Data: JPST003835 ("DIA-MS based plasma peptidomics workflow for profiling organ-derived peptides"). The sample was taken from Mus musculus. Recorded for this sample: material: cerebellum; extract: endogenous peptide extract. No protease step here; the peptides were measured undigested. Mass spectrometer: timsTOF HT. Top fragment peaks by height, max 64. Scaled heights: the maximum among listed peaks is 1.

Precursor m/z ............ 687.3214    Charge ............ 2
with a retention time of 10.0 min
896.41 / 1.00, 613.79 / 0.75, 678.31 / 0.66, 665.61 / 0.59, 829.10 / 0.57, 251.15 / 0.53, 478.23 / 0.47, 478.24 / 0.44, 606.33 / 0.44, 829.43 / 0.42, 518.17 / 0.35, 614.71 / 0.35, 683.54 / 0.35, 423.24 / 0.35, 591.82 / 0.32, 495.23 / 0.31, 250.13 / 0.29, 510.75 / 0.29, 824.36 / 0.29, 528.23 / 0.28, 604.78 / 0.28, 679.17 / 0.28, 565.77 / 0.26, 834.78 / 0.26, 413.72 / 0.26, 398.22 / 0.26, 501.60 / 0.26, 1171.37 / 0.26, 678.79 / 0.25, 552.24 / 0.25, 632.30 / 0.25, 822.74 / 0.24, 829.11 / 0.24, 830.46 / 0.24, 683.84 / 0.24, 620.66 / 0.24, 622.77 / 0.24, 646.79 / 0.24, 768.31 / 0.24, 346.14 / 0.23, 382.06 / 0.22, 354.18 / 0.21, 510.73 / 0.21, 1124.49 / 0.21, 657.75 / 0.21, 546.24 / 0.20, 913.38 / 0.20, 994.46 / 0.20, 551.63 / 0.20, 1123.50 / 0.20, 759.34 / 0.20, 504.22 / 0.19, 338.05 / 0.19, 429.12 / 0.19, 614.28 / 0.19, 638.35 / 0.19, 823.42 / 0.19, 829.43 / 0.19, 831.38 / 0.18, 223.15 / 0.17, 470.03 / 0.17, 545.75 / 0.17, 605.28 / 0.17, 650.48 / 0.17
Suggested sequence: HIEDSGEKPNTF, 90%
PTMs: none
Chemical formula: C59H88N16O22
Precursor error: +1.7 ppm
Matched intensity: 25%
Bonds covered: 6 of 11
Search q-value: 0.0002
From protein: Secretogranin-1 (Chgb, P16014)
Species: Mus musculus
Neutral mass: 1372.628 Da
Fragment matches: 896.41 b8 | 678.31 prec-H2O++ | 251.15 b2 | 478.23 y4 | 606.33 y5 | 495.23 b4 | 604.78 b11++ | 768.31 b7 | 994.46 y9 | 1123.50 y10 | 223.15 a2 | 545.75 b10-NH3++